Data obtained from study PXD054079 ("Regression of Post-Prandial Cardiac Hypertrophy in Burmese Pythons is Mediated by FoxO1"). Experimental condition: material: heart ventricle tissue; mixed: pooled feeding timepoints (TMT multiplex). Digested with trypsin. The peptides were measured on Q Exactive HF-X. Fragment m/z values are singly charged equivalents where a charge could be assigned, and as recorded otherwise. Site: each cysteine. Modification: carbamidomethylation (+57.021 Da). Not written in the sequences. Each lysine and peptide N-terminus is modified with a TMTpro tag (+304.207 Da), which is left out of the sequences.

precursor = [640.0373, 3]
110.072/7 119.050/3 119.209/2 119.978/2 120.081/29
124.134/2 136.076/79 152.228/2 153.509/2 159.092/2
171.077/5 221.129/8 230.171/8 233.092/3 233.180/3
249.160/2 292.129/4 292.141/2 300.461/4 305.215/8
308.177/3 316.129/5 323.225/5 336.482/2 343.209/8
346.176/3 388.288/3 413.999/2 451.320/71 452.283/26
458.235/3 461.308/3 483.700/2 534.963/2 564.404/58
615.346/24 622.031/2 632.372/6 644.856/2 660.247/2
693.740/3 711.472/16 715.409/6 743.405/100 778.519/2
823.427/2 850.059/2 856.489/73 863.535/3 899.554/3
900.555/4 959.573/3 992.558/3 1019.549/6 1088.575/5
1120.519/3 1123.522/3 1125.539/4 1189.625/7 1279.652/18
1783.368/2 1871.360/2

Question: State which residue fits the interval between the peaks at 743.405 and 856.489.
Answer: The interval measures 113.084 and matches leucine or isoleucine (L/I), residue mass 113.084.

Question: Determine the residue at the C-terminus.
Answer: The residue is lysine (K).

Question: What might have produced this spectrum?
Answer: FYQLYSTFLK
Confidence in the match: firm

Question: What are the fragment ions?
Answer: 451.32 = y1 | 564.40 = y2 | 711.47 = y3 | 899.55 = y5 | 452.28 = b1 | 615.35 = b2 | 743.41 = b3 | 856.49 = b4 | 1019.55 = b5 | 1088.58 = b6-H2O | 1189.63 = b7-H2O | 715.41 = a3 | 292.13 = YQ internal | 120.08 = imm. F | 136.08 = imm. Y | 305.22 = whole tag | 900.56 = y5 isotope

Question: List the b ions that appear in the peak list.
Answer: b1, b2, b3, b4 and b5.

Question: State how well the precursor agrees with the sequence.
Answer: The deviation from the calculated m/z of 640.0372 is +0.2 ppm.

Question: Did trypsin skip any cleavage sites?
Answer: Zero missed sites.

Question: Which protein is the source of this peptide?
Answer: LETM1 domain-containing protein 1 isoform X1 (LETMD1, A0A9F2QTJ5), residues 95 to 104.